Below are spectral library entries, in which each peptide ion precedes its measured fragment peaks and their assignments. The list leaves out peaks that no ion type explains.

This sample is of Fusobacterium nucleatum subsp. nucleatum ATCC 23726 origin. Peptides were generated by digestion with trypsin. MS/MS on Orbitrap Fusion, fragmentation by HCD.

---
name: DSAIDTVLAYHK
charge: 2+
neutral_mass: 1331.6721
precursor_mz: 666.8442
mz: [256.09,129.10,946.50,274.11,185.06,284.17,136.08,631.36,518.27,447.24,147.11,831.47,266.16,1059.57,130.09,203.07,928.49,387.18,730.41,175.07,359.19,429.23]
rel: [999,720,600,437,419,413,353,333,289,271,266,257,251,188,173,170,153,121,118,97,96,95]
label: ["b3-H2O","y1-H2O","y8","b3","b2-H2O","y2","Imm-Y","y5","y4","y3","y1","y7","y2-H2O","y9","y1-NH3","b2","y8-H2O","b4","y6","a2","a4","int IDTV"]
Match confidence: secure, 99%

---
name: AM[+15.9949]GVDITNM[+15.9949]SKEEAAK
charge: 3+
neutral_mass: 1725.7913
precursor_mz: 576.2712
mz: [147.11,328.19,272.13,155.08,201.12,219.08,677.33,562.77,755.37,218.15,754.88,676.82,762.40,276.10,1124.53,547.27,289.18,645.33,909.43,644.83,619.31,455.22,423.23,675.37,418.23,512.25,212.10]
rel: [999,738,663,546,528,521,445,388,387,371,347,343,340,336,278,259,259,257,246,228,189,187,168,140,137,132,110]
label: ["y1","int VDI","int GVD","b2-CH4SO","y2-NH3","b2","y12++ isotope","y10++","y14++ isotope","y2","y14++","y12++","y7","b3","y10","y5","y3","y12-CH4SO++ isotope","y8","y12-CH4SO++","y11++","y8++","y8-CH4SO++","y6","y4","y9++","b3-CH4SO"]
Match confidence: secure, 99%

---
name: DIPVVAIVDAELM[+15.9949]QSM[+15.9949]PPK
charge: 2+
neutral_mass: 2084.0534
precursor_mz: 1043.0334
mz: [341.22,367.24,296.20,595.35,326.17,244.17,480.32,524.32,425.25,1377.67,201.13,229.12,1099.56,1278.59,575.28,703.34,1028.53,488.27,963.47,786.39,1163.58]
rel: [999,698,635,475,350,295,256,210,200,167,146,144,133,115,114,97,89,87,84,75,71]
label: ["y3","int PVVA","int PVV","b6","b3","y2","int PVVAI","b5","b4","y12","a2","b2","y10-CH4SO","y11","y5","y6","y9-CH4SO","y4","y8","y7-CH4SO","y10"]
Match confidence: secure, 99%